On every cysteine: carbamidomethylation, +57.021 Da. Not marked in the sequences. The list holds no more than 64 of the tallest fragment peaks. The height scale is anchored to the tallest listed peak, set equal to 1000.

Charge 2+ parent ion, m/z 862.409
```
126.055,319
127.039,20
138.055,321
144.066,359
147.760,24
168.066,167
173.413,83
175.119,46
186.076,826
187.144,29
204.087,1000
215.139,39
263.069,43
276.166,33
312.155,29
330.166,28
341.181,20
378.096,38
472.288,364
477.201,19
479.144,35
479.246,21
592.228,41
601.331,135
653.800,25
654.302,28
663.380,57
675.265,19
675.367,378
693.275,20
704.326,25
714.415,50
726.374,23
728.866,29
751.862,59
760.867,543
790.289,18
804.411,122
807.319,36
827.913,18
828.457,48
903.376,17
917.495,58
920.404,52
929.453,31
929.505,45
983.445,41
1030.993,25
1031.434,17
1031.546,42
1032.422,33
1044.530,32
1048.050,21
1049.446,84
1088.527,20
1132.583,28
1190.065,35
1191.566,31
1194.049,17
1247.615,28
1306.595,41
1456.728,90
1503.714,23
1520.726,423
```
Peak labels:
y1 +R: 175.119
y2 +T[HexNAc]: 479.246
y4 +PV: 675.367
y5 +E: 804.411
y6 +L: 917.495
y7 +N: 1031.546
y8 +T: 1132.583
y9 +D: 1247.615
b2 +IT: 215.139
b3 +D: 330.166
b4 +M[Oxidation]: 477.201
b5 +D: 592.228
b6 +T: 693.275
b7 +N: 807.319
b8 +L: 920.404
b9 +E: 1049.446
b3-H2O: 312.155
b6-H2O: 675.265
b7-NH3: 790.289
b8-NH3: 903.376
b9-H2O: 1031.434
b9-NH3: 1032.422
a2: 187.144
Hits:
* ITDM[Oxidation]DTNLEPVT[HexNAc]R (high, 85%)
Formula: C70H118N18O30S
Explained intensity: 18%
Backbone bonds with an ion: 10 of 12
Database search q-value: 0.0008
Order not fixed by the main ion series: I1-T2, P10-V11

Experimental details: Sample source (organism): Homo sapiens. Recorded for this sample: strain: OVCAR-3; material: total cell lysate; genotype: COSMC knockout (SimpleCell); medium: RPMI 1640 with 10% fetal calf serum; health: ovarian cancer; extract: VVA lectin weak affinity chromatography Tn-glycopeptide enrichment. Digestion protease: trypsin. Peptides were fragmented with HCD and the spectra were recorded on Orbitrap Fusion.